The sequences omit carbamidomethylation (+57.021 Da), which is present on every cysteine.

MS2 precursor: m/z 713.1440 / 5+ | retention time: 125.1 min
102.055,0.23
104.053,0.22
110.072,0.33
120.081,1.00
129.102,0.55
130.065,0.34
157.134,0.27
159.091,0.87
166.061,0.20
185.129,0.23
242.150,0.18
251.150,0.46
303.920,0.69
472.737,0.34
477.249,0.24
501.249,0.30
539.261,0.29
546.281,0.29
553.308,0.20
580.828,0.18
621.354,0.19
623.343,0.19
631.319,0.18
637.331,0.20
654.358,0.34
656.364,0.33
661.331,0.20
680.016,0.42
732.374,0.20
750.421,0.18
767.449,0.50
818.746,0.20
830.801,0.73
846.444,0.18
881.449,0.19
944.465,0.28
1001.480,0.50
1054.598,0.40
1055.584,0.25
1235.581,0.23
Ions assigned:
mz,ion
120.081,F immonium
159.091,W immonium
129.102,y1-H2O
1001.480,y8
251.150,b2
472.737,y7 2+
110.072,H immonium
501.249,y8 2+
944.465,y7
477.249,b4
1235.581,y10
102.055,E immonium
104.053,M immonium
732.374,b7
661.331,y5
631.319,b6
Peptide: IHPEPGTWEEFLEKFMAGQVSFGPWYDHVK
Match confidence: probable, 90%
PTMs: none
Molecular formula: C169H233N39O45S
Cleavages seen: 8 of 29
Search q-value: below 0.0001
Protein match: Sulfotransferase 1 family member D1 (Sult1d1, Q3UZZ6)
Position in protein: 148-177
Protein's organism: Mus musculus
Measured neutral mass: 3560.684 Da
Order not fixed by the main ion series: I1-H2, P3-E4, P5-G6, W8-V20, S21-F22, P24-W25, Y26-K30

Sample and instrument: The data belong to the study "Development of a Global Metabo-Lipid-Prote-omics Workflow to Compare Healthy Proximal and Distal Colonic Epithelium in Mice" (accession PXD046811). Material from Mus musculus was analysed. Sample conditions: genotype: wild type; health: healthy. The peptides result from digestion with trypsin. Instrument: Q Exactive HF-X, HCD.